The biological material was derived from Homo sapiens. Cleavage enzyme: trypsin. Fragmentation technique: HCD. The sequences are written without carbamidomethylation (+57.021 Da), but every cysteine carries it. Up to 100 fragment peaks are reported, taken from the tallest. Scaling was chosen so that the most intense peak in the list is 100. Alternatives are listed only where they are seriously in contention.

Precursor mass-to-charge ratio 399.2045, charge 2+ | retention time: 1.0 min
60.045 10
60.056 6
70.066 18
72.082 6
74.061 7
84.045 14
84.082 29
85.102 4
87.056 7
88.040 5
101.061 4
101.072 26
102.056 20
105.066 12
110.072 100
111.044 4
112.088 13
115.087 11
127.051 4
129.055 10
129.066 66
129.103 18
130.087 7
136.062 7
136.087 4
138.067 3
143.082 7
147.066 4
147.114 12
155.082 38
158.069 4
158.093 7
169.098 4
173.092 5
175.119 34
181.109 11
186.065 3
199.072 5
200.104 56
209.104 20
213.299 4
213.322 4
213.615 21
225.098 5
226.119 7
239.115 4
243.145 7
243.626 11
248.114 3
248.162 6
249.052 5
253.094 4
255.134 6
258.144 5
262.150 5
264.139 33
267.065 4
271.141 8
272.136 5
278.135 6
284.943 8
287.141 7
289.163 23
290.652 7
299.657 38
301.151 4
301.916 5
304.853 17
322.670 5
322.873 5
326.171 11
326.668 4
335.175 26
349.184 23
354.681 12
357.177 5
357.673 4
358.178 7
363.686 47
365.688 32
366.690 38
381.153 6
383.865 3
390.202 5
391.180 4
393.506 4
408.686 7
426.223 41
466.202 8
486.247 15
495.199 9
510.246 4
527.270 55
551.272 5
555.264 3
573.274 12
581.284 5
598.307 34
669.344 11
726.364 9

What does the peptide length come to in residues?
8 residues.

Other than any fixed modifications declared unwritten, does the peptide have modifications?
No, none.

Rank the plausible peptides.
AGAATHNR
P(correct): 99%
Lower-ranked matches: -

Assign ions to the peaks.
74.06 imm(T)
87.06 imm(N)
101.07 a2
110.07 imm(H)
112.09 imm(R-NH3)
115.09 AA-CO internal
129.07 b2
143.08 AA internal
155.08 AT-H2O internal
158.09 y1-NH3
173.09 AT internal
175.12 y1
200.10 b3
239.12 TH internal
243.15 a4
255.13 y4-H2O++
264.14 y4++
271.14 b4
272.14 y2-NH3
289.16 y2
290.65 y5-H2O++
299.66 y5++
301.15 GAAT internal
326.17 y6-H2O++
335.18 y6++
354.68 y7-H2O++
363.69 y7++
390.20 precursor-H2O++
426.22 y3
510.25 y4-NH3
527.27 y4
581.28 y5-NH3
598.31 y5
669.34 y6
726.36 y7

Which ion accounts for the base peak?
Identity of m/z 110.072: imm(H) - the immonium ion of histidine.

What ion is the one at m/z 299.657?
The identity of the m/z 299.657 peak is y5++: the last 5 residues (ATHNR), charge 2+.

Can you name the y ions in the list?
y1, y2, y3, y4, y5, y6 and y7.

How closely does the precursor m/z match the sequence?
m/z (calc) = 399.2043; error = +0.6 ppm.